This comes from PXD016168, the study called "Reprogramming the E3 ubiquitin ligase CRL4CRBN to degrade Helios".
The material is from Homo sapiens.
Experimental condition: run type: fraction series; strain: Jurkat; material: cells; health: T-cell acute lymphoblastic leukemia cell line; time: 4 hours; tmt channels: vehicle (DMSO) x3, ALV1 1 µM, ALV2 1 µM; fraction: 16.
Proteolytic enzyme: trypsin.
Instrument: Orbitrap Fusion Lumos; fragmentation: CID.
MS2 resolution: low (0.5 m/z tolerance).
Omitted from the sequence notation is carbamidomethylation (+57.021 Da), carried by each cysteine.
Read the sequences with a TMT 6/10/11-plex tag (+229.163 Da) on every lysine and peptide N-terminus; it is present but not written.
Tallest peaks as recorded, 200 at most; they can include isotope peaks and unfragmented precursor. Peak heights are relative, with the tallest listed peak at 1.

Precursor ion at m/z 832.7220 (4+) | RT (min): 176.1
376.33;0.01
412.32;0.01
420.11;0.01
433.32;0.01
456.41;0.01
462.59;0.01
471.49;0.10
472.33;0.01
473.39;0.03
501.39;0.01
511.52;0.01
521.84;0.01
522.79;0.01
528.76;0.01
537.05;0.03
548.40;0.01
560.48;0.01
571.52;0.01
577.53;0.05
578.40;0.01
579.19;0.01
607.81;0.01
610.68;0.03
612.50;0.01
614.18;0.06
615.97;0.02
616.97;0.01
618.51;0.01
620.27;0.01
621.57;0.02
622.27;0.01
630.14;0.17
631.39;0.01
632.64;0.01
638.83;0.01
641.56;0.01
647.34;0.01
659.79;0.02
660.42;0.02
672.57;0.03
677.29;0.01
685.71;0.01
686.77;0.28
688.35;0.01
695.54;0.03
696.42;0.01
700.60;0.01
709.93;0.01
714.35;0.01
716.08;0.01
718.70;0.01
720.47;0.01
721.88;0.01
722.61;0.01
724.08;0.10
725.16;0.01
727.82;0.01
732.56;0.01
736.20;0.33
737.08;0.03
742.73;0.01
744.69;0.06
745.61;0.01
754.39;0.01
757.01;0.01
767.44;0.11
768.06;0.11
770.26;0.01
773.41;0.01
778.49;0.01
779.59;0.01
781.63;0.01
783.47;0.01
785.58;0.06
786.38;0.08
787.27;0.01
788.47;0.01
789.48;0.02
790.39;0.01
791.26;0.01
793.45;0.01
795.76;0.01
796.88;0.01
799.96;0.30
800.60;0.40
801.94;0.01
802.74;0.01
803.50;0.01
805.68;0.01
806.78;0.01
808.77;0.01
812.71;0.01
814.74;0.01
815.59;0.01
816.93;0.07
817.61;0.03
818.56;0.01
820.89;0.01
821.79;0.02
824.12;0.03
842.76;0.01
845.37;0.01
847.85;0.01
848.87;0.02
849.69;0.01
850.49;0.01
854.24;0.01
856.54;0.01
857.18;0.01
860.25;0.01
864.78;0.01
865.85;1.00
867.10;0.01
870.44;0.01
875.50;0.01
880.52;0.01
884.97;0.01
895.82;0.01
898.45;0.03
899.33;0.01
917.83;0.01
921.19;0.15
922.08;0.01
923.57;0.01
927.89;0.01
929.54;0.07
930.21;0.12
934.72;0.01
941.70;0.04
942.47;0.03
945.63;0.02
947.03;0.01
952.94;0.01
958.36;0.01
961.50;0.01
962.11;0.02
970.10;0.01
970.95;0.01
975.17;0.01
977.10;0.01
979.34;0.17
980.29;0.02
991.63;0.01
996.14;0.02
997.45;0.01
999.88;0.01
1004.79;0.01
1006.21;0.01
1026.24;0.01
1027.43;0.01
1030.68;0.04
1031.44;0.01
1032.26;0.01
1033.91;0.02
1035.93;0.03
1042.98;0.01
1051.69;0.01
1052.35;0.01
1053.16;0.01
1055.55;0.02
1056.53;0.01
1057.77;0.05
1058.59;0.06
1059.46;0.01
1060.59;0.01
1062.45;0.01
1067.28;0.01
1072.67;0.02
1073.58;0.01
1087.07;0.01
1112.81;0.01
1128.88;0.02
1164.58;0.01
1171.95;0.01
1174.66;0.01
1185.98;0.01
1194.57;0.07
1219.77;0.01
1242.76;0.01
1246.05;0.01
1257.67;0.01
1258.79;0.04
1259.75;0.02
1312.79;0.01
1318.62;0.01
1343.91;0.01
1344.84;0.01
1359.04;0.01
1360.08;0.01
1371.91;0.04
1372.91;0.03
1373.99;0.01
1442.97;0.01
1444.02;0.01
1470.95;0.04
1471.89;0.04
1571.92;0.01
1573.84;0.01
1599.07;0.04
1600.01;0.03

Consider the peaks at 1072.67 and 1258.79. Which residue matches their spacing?
Here the gap is 186.12, a match for tryptophan (W) with its residue mass of 186.08.

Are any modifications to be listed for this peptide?
No modification to report.

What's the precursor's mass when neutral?
Taking the proton mass 1.00728 off the m/z and then multiplying by 4 gives 3326.859 Da.

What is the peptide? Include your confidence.
LIRPEYAWIVQPVSGAVYDRPGASPK
Confidence in the match: confident

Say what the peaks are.
y2 +PK (473.39), y6 (785.58), y7++ +R (471.49), y9++ +YD (610.68), y11++ +AV (695.54), y12++ +G (724.08), y14++ +VS (816.93), y15++ +P (865.85), y15+++ (577.53), y16++ +Q (929.54), y17++ +V (979.34), y18++ +I (1035.93), b7 (1072.67), b7++ (537.05), b8 +W (1258.79), b8++ (630.14), b9++ +I (686.77), b10 +V (1470.95), b10++ (736.20), b11 +Q (1599.07), b11++ (799.96), b13++ +PV (898.45), b19++ (1194.57), y13++ or y6-H2O (767.44), b7 13C (1073.58), b8 13C (1259.75), b10 13C (1471.89), b11 13C (1600.01)

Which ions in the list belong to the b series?
b7, b8, b9, b10, b11, b13 and b19.

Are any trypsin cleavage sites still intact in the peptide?
Missed cleavages: none.

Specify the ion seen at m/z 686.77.
At m/z 686.77 the ion is b9++, which denotes the first 9 residues (LIRPEYAWI), charge 2+.